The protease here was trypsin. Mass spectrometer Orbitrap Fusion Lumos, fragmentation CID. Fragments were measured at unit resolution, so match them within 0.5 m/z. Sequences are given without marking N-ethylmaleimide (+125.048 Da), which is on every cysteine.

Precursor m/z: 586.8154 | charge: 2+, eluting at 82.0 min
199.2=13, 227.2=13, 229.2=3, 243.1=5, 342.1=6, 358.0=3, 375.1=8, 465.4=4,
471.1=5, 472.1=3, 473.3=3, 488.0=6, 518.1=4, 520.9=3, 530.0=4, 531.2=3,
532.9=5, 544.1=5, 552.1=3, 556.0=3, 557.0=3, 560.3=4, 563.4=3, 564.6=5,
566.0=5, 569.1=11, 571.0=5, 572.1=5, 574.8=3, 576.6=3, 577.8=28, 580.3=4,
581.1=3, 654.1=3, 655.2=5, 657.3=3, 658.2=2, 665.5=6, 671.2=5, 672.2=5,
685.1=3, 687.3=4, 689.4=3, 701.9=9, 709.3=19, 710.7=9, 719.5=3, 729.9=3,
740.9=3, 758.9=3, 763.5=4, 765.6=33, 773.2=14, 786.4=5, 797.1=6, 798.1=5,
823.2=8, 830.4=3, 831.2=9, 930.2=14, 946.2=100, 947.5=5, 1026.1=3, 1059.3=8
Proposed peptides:
- ILDELTLCK: very strong, 99%
Modifications: only the fixed ones; Formula: C52H89N11O17S; Calculated monoisotopic mass: 1171.6159 Da; Intensity explained: 43%; Bonds covered: 6 of 8
Marked peaks:
* 199.2 = a2
* 227.2 = b2
* 342.1 = b3
* 375.1 = y2
* 488.0 = y3
* 571.0 = y4-H2O
* 572.1 = y4-NH3
* 577.8 = precursor-H2O++
* 701.9 = y5
* 831.2 = y6
* 946.2 = y7
* 1059.3 = y8